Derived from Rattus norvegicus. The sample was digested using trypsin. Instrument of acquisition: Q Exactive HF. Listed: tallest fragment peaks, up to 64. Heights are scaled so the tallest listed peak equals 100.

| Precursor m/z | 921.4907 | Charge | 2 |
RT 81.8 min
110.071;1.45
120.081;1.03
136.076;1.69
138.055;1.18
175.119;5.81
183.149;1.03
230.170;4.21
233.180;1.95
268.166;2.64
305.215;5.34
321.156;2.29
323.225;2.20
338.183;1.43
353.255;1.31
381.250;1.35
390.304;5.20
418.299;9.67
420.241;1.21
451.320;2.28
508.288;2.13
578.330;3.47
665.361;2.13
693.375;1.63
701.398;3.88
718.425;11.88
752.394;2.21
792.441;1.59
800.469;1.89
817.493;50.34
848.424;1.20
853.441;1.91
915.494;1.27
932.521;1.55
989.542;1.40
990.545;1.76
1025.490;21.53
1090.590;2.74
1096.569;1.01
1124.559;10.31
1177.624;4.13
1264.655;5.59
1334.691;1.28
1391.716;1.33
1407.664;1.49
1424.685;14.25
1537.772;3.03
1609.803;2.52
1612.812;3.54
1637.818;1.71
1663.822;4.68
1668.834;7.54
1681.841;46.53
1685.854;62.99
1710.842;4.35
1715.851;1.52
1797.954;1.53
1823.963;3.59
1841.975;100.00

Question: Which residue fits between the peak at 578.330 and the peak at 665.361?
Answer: For a gap of 87.031, the match is serine (S), with residue mass 87.032.

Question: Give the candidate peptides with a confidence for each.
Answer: [TMTpro]-LC[Carbamidomethyl]SSTGDVPIGIYR 99%

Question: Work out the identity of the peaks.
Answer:
mz,ion
175.119,y1
338.183,y2
508.288,y4
718.425,y6
817.493,y7
932.521,y8
989.542,y9
1090.590,y10
1177.624,y11
1264.655,y12
1424.685,y13
418.299,b1
578.330,b2
665.361,b3
752.394,b4
853.441,b5
1025.490,b7
1124.559,b8
1334.691,b10
1391.716,b11
321.156,y2-NH3
701.398,y6-NH3
800.469,y7-NH3
915.494,y8-NH3
1407.664,y13-NH3
390.304,a1
1096.569,a8
1841.975,prec
268.166,int(PIG)
381.250,int(PIGI)
136.076,imm. Y
305.215,cleaved tag

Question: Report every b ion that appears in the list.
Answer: b1, b2, b3, b4, b5, b7, b8, b10 and b11.

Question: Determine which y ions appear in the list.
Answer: y1, y2, y4, y6, y7, y8, y9, y10, y11, y12 and y13.